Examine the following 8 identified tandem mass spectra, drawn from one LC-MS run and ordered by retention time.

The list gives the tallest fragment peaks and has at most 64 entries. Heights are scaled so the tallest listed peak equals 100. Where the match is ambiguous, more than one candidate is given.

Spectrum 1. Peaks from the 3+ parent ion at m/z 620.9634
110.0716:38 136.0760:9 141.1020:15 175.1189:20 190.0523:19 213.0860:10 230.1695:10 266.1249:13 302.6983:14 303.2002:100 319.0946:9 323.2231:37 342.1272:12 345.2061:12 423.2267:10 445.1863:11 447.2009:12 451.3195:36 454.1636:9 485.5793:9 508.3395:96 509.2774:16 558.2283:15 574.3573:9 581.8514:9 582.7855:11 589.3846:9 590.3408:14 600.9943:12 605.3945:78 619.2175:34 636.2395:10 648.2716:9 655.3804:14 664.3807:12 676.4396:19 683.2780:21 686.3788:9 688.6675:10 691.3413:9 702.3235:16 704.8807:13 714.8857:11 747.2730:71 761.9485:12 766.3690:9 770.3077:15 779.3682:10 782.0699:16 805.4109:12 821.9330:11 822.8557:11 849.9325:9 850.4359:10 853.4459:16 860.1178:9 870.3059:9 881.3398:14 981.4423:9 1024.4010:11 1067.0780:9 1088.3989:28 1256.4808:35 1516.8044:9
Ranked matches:
#1 (+42.01)-M(+15.99)EYHQPEDPAPGK(+304.21): 99%
Peak annotations:
110.0716 38 immonium H
136.0760 9 immonium Y
141.1020 15 ?
175.1189 20 ?
190.0523 19 b1
213.0860 10 internal DP
230.1695 10 ?
266.1249 13 internal HQ
302.6983 14 ?
303.2002 100 y3^2
319.0946 9 b2
323.2231 37 ?
342.1272 12 internal PED
345.2061 12 ?
423.2267 10 ?
445.1863 11 ?
447.2009 12 ?
451.3195 36 y1
454.1636 9 a3
485.5793 9 ?
508.3395 96 y2
509.2774 16 y7^2
558.2283 15 internal EYHQ
574.3573 9 ?
581.8514 9 ?
582.7855 11 ?
589.3846 9 ?
590.3408 14 ?
600.9943 12 ?
605.3945 78 y3
619.2175 34 b4
636.2395 10 ?
648.2716 9 ?
655.3804 14 ?
664.3807 12 ?
676.4396 19 ?
683.2780 21 b5-64
686.3788 9 ?
688.6675 10 ?
691.3413 9 ?
702.3235 16 ?
704.8807 13 ?
714.8857 11 ?
747.2730 71 b5
761.9485 12 ?
766.3690 9 ?
770.3077 15 ?
779.3682 10 ?
782.0699 16 ?
805.4109 12 ?
821.9330 11 ?
822.8557 11 ?
849.9325 9 ?
850.4359 10 ?
853.4459 16 ?
860.1178 9 ?
870.3059 9 ?
881.3398 14 ?
981.4423 9 ?
1024.4010 11 b8-64
1067.0780 9 ?
1088.3989 28 b8
1256.4808 35 b10
1516.8044 9 ?

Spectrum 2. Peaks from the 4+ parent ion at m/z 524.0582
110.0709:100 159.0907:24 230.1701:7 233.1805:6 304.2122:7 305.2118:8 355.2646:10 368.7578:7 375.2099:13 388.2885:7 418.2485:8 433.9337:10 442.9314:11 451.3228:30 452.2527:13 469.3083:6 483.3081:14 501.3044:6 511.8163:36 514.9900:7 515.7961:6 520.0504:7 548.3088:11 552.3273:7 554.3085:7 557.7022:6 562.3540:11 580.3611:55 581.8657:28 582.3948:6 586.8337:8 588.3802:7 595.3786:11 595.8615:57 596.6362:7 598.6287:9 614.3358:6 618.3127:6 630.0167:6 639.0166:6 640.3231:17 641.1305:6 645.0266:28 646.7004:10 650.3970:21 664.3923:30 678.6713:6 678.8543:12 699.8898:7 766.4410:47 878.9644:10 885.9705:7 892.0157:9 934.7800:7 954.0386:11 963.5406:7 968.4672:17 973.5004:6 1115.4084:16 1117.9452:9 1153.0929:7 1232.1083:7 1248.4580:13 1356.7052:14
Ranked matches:
#1 (+304.21)-K(+304.21)PMGPAHWEK(+304.21): 99%
Peak annotations:
110.0709 100 immonium H
159.0907 24 immonium W
230.1701 7 ?
233.1805 6 ?
304.2122 7 ?
305.2118 8 cleaved tag
355.2646 10 ?
368.7578 7 ?
375.2099 13 y3-17^2
388.2885 7 ?
418.2485 8 ?
433.9337 10 ?
442.9314 11 ?
451.3228 30 y1
452.2527 13 y4^2
469.3083 6 ?
483.3081 14 b3^2
501.3044 6 ?
511.8163 36 b4^2
514.9900 7 ?
515.7961 6 ?
520.0504 7 ?
548.3088 11 b9^3
552.3273 7 ?
554.3085 7 ?
557.7022 6 ?
562.3540 11 y2-18
580.3611 55 y2
581.8657 28 ?
582.3948 6 ?
586.8337 8 ?
588.3802 7 ?
595.3786 11 ?
595.8615 57 b6^2
596.6362 7 ?
598.6287 9 ?
614.3358 6 ?
618.3127 6 ?
630.0167 6 ?
639.0166 6 ?
640.3231 17 ?
641.1305 6 ?
645.0266 28 ?
646.7004 10 ?
650.3970 21 ?
664.3923 30 b7^2
678.6713 6 ?
678.8543 12 y9^2
699.8898 7 ?
766.4410 47 y3
878.9644 10 ?
885.9705 7 ?
892.0157 9 ?
934.7800 7 ?
954.0386 11 ?
963.5406 7 ?
968.4672 17 ?
973.5004 6 ?
1115.4084 16 ?
1117.9452 9 ?
1153.0929 7 ?
1232.1083 7 ?
1248.4580 13 ?
1356.7052 14 y9

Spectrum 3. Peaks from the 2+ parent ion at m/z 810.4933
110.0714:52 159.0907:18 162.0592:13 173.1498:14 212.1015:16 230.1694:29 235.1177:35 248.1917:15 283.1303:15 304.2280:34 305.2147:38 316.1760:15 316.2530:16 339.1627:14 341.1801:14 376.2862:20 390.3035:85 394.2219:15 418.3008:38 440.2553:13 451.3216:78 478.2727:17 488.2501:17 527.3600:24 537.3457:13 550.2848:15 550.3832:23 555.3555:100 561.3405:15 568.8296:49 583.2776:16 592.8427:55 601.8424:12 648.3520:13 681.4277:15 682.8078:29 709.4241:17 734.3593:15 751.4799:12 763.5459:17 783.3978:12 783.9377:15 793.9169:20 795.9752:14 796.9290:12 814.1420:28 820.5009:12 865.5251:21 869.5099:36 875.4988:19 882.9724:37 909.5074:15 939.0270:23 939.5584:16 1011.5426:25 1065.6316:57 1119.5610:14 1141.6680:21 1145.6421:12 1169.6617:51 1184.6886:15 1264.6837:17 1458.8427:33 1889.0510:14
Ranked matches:
#1 (+304.21)-IHPVSTMVK(+304.21): 99%
Peak annotations:
110.0714 52 immonium H
159.0907 18 ?
162.0592 13 ?
173.1498 14 ?
212.1015 16 ?
230.1694 29 ?
235.1177 35 internal HP
248.1917 15 ?
283.1303 15 ?
304.2280 34 ?
305.2147 38 cleaved tag
316.1760 15 ?
316.2530 16 ?
339.1627 14 ?
341.1801 14 ?
376.2862 20 ?
390.3035 85 a1
394.2219 15 ?
418.3008 38 b1
440.2553 13 ?
451.3216 78 y1
478.2727 17 ?
488.2501 17 ?
527.3600 24 a2
537.3457 13 b2-18
550.2848 15 ?
550.3832 23 y2
555.3555 100 b2
561.3405 15 ?
568.8296 49 ?
583.2776 16 ?
592.8427 55 y8-18^2
601.8424 12 y8^2
648.3520 13 ?
681.4277 15 y3
682.8078 29 ?
709.4241 17 ?
734.3593 15 ?
751.4799 12 b4
763.5459 17 ?
783.3978 12 ?
783.9377 15 ?
793.9169 20 ?
795.9752 14 ?
796.9290 12 ?
814.1420 28 ?
820.5009 12 b5-18
865.5251 21 ?
869.5099 36 y5
875.4988 19 ?
882.9724 37 ?
909.5074 15 ?
939.0270 23 ?
939.5584 16 b6
1011.5426 25 ?
1065.6316 57 y7
1119.5610 14 ?
1141.6680 21 a8
1145.6421 12 ?
1169.6617 51 b8
1184.6886 15 y8-18
1264.6837 17 ?
1458.8427 33 ?
1889.0510 14 ?

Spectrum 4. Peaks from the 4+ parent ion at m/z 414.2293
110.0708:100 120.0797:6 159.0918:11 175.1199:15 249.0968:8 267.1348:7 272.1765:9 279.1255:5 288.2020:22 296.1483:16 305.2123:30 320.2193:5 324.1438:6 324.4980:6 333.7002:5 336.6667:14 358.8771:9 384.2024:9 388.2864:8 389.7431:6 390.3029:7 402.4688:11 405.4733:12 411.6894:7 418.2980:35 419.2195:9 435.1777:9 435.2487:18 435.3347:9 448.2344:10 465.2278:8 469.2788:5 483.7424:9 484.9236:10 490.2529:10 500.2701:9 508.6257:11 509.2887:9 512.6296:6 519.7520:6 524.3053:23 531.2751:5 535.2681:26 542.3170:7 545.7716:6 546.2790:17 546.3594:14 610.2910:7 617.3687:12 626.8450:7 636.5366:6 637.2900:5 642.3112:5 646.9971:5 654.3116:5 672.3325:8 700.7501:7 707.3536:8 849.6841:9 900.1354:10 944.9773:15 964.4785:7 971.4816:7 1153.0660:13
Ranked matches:
#1 (+304.21)-LQHWIHSC(+57.02)LR: 99%
Peak annotations:
110.0708 100 immonium H
120.0797 6 ?
159.0918 11 immonium W
175.1199 15 y1
249.0968 8 ?
267.1348 7 ?
272.1765 9 ?
279.1255 5 ?
288.2020 22 y2
296.1483 16 internal HW-28
305.2123 30 cleaved tag
320.2193 5 ?
324.1438 6 internal HW
324.4980 6 y7^3
333.7002 5 b3-17^2
336.6667 14 y5^2
358.8771 9 ?
384.2024 9 y6-18^2
388.2864 8 ?
389.7431 6 ?
390.3029 7 a1
402.4688 11 ?
405.4733 12 ?
411.6894 7 ?
418.2980 35 b1
419.2195 9 ?
435.1777 9 ?
435.2487 18 b4^2
435.3347 9 ?
448.2344 10 y3
465.2278 8 ?
469.2788 5 ?
483.7424 9 ?
484.9236 10 ?
490.2529 10 ?
500.2701 9 ?
508.6257 11 ?
509.2887 9 ?
512.6296 6 ?
519.7520 6 ?
524.3053 23 ?
531.2751 5 ?
535.2681 26 y4
542.3170 7 ?
545.7716 6 y8-18^2
546.2790 17 ?
546.3594 14 b2
610.2910 7 y9-17^2
617.3687 12 ?
626.8450 7 ?
636.5366 6 ?
637.2900 5 ?
642.3112 5 ?
646.9971 5 ?
654.3116 5 y5-18
672.3325 8 y5
700.7501 7 ?
707.3536 8 ?
849.6841 9 ?
900.1354 10 ?
944.9773 15 ?
964.4785 7 ?
971.4816 7 y7
1153.0660 13 ?

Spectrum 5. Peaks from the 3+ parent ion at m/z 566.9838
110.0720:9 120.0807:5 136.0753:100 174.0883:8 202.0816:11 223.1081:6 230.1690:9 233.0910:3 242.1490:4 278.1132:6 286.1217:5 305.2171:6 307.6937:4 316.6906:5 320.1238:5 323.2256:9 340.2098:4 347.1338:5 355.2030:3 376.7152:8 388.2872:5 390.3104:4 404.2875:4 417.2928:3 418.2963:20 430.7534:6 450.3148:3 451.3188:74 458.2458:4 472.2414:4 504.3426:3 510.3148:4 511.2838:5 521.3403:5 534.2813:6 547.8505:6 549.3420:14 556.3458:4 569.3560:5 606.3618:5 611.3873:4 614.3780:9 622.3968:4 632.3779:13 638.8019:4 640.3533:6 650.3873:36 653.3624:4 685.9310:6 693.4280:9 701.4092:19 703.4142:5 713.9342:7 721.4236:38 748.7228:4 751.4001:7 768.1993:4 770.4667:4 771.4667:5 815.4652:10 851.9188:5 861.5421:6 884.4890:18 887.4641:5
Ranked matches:
#1 (+304.21)-LMTAYNSYK(+304.21): 99%
Peak annotations:
110.0720 9 ?
120.0807 5 ?
136.0753 100 immonium Y
174.0883 8 internal NS-28
202.0816 11 internal NS
223.1081 6 ?
230.1690 9 ?
233.0910 3 ?
242.1490 4 ?
278.1132 6 internal YN
286.1217 5 ?
305.2171 6 ?
307.6937 4 y2^2
316.6906 5 ?
320.1238 5 ?
323.2256 9 ?
340.2098 4 ?
347.1338 5 ?
355.2030 3 ?
376.7152 8 ?
388.2872 5 ?
390.3104 4 a1
404.2875 4 ?
417.2928 3 ?
418.2963 20 b1
430.7534 6 ?
450.3148 3 ?
451.3188 74 y1
458.2458 4 ?
472.2414 4 ?
504.3426 3 ?
510.3148 4 ?
511.2838 5 ?
521.3403 5 a2
534.2813 6 ?
547.8505 6 ?
549.3420 14 b2
556.3458 4 ?
569.3560 5 ?
606.3618 5 ?
611.3873 4 ?
614.3780 9 y2
622.3968 4 a3
632.3779 13 b3-18
638.8019 4 ?
640.3533 6 ?
650.3873 36 b3
653.3624 4 ?
685.9310 6 ?
693.4280 9 a4
701.4092 19 y3
703.4142 5 b4-18
713.9342 7 ?
721.4236 38 b4
748.7228 4 ?
751.4001 7 ?
768.1993 4 ?
770.4667 4 ?
771.4667 5 ?
815.4652 10 y4
851.9188 5 ?
861.5421 6 ?
884.4890 18 b5
887.4641 5 ?

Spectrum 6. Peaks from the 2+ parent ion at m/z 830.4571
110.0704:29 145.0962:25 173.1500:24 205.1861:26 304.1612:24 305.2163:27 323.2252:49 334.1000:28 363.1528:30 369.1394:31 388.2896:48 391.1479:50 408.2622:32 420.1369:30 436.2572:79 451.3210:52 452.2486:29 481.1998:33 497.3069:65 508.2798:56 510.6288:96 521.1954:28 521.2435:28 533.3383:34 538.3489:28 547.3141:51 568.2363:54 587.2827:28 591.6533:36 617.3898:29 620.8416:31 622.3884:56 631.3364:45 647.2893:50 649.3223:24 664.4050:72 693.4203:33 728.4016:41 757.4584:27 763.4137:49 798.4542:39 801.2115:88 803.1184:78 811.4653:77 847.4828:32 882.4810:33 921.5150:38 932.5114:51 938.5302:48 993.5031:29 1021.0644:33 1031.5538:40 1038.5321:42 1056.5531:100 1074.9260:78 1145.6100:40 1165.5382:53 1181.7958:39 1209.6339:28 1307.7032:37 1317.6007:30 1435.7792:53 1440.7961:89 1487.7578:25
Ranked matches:
#1 (+304.21)-M(+15.99)YLFYGNK(+304.21): 90%
Peak annotations:
110.0704 29 ?
145.0962 25 ?
173.1500 24 ?
205.1861 26 ?
304.1612 24 ?
305.2163 27 cleaved tag
323.2252 49 ?
334.1000 28 ?
363.1528 30 ?
369.1394 31 ?
388.2896 48 ?
391.1479 50 ?
408.2622 32 ?
420.1369 30 ?
436.2572 79 ?
451.3210 52 y1
452.2486 29 b1
481.1998 33 ?
497.3069 65 ?
508.2798 56 ?
510.6288 96 ?
521.1954 28 ?
521.2435 28 ?
533.3383 34 ?
538.3489 28 ?
547.3141 51 ?
568.2363 54 ?
587.2827 28 ?
591.6533 36 ?
617.3898 29 ?
620.8416 31 ?
622.3884 56 y3
631.3364 45 ?
647.2893 50 ?
649.3223 24 ?
664.4050 72 b3-64
693.4203 33 ?
728.4016 41 b3
757.4584 27 ?
763.4137 49 ?
798.4542 39 parent-64^2
801.2115 88 ?
803.1184 78 ?
811.4653 77 b4-64
847.4828 32 ?
882.4810 33 ?
921.5150 38 ?
932.5114 51 y5
938.5302 48 ?
993.5031 29 ?
1021.0644 33 ?
1031.5538 40 b6-64
1038.5321 42 b5
1056.5531 100 ?
1074.9260 78 ?
1145.6100 40 ?
1165.5382 53 ?
1181.7958 39 ?
1209.6339 28 ?
1307.7032 37 ?
1317.6007 30 ?
1435.7792 53 ?
1440.7961 89 ?
1487.7578 25 ?

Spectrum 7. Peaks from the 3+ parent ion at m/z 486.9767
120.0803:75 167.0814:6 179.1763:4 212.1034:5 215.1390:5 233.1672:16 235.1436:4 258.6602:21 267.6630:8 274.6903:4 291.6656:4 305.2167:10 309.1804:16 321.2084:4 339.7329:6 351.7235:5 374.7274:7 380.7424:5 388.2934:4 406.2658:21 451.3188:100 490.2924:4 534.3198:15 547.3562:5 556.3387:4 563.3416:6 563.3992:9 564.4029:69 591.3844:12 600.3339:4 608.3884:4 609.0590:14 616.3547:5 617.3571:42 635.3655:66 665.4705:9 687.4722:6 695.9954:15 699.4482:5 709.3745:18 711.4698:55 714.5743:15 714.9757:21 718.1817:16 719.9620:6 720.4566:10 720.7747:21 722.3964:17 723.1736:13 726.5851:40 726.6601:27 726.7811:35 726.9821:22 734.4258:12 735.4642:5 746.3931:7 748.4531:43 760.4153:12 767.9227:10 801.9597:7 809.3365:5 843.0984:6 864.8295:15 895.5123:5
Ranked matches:
#1 (+304.21)-TQTIFLK(+304.21): 99%
Peak annotations:
120.0803 75 immonium F
167.0814 6 ?
179.1763 4 ?
212.1034 5 ?
215.1390 5 internal TI
233.1672 16 ?
235.1436 4 ?
258.6602 21 ?
267.6630 8 ?
274.6903 4 ?
291.6656 4 ?
305.2167 10 ?
309.1804 16 ?
321.2084 4 ?
339.7329 6 ?
351.7235 5 ?
374.7274 7 ?
380.7424 5 ?
388.2934 4 ?
406.2658 21 b1
451.3188 100 y1
490.2924 4 ?
534.3198 15 b2
547.3562 5 ?
556.3387 4 ?
563.3416 6 ?
563.3992 9 ?
564.4029 69 y2
591.3844 12 ?
600.3339 4 ?
608.3884 4 ?
609.0590 14 ?
616.3547 5 ?
617.3571 42 b3-18
635.3655 66 b3
665.4705 9 ?
687.4722 6 ?
695.9954 15 ?
699.4482 5 ?
709.3745 18 ?
711.4698 55 y3
714.5743 15 ?
714.9757 21 ?
718.1817 16 ?
719.9620 6 ?
720.4566 10 a4
720.7747 21 ?
722.3964 17 ?
723.1736 13 ?
726.5851 40 ?
726.6601 27 ?
726.7811 35 ?
726.9821 22 ?
734.4258 12 ?
735.4642 5 ?
746.3931 7 ?
748.4531 43 b4
760.4153 12 ?
767.9227 10 ?
801.9597 7 ?
809.3365 5 ?
843.0984 6 ?
864.8295 15 ?
895.5123 5 b5

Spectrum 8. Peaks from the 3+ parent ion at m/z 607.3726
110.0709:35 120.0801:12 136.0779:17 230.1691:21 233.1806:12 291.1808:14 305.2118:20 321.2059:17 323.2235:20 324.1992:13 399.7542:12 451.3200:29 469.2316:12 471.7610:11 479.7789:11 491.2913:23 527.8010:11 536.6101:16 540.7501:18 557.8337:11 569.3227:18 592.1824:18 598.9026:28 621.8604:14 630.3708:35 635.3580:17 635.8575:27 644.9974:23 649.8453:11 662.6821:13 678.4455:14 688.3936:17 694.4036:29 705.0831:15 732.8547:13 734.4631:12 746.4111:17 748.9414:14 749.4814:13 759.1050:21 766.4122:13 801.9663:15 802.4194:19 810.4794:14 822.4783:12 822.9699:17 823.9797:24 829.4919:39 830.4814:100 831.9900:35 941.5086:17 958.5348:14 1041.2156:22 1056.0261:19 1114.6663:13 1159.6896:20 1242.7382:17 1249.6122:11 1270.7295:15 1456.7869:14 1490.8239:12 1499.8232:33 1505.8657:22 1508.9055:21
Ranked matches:
#1 (+304.21)-WRPVDLAQVK(+304.21): 99%
Peak annotations:
110.0709 35 ?
120.0801 12 ?
136.0779 17 ?
230.1691 21 ?
233.1806 12 ?
291.1808 14 ?
305.2118 20 cleaved tag
321.2059 17 ?
323.2235 20 ?
324.1992 13 b2^2
399.7542 12 ?
451.3200 29 y1
469.2316 12 ?
471.7610 11 ?
479.7789 11 b5^2
491.2913 23 b1
527.8010 11 b6-17^2
536.6101 16 ?
540.7501 18 ?
557.8337 11 ?
569.3227 18 ?
592.1824 18 ?
598.9026 28 ?
621.8604 14 ?
630.3708 35 b2-17
635.3580 17 ?
635.8575 27 b8^2
644.9974 23 ?
649.8453 11 ?
662.6821 13 ?
678.4455 14 y3
688.3936 17 ?
694.4036 29 ?
705.0831 15 ?
732.8547 13 ?
734.4631 12 ?
746.4111 17 ?
748.9414 14 ?
749.4814 13 y4
759.1050 21 ?
766.4122 13 ?
801.9663 15 ?
802.4194 19 ?
810.4794 14 ?
822.4783 12 ?
822.9699 17 ?
823.9797 24 ?
829.4919 39 ?
830.4814 100 ?
831.9900 35 ?
941.5086 17 b5-17
958.5348 14 b5
1041.2156 22 ?
1056.0261 19 ?
1114.6663 13 ?
1159.6896 20 ?
1242.7382 17 ?
1249.6122 11 ?
1270.7295 15 b8
1456.7869 14 ?
1490.8239 12 ?
1499.8232 33 ?
1505.8657 22 ?
1508.9055 21 ?

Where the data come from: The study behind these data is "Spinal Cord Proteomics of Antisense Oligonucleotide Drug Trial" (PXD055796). The sample comes from Homo sapiens. Urea lysis, LysC/trypsin digestion, HLB desalting, TMT labelling with a pooled internal standard per batch, high-pH reversed-phase offline fractionation, nano C18 180-min gradient, data-dependent HCD MS/MS on Orbitrap Astral. Sample conditions: run type: fraction series; material: spinal cord tissue; extract: high-pH reversed-phase peptide fraction; fraction: 28. Proteolytic enzyme: trypsin. Spectra from Orbitrap Astral, fragmentation method HCD.